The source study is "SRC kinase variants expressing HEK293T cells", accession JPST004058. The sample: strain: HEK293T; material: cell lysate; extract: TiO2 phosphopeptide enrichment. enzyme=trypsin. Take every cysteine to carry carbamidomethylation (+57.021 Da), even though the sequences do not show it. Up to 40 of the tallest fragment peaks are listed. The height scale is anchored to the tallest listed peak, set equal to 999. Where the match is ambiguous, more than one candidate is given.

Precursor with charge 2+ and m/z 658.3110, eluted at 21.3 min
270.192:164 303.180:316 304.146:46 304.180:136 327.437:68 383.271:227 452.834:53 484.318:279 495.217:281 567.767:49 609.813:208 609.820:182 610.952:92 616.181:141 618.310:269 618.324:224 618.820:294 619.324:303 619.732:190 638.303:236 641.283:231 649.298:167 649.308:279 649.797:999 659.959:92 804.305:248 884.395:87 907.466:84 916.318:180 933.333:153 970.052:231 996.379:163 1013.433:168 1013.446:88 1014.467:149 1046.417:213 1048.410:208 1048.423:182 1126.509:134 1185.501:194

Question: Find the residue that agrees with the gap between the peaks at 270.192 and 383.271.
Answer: With a residue mass of 113.084, leucine or isoleucine (L/I) matches the gap of 113.079.

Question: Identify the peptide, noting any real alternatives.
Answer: LRLEEY[Phospho]EQR
Certainty: confident
Close rivals: none found

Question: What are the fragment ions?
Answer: 303.180 y2; 804.305 y5; 933.333 y6; 1046.417 y7; 270.192 b2; 383.271 b3; 884.395 b6; 1013.433 b7; 916.318 y6-NH3; 1185.501 y8-NH3; 649.298 precursor-H2O(2+); 649.797 precursor-NH3(2+)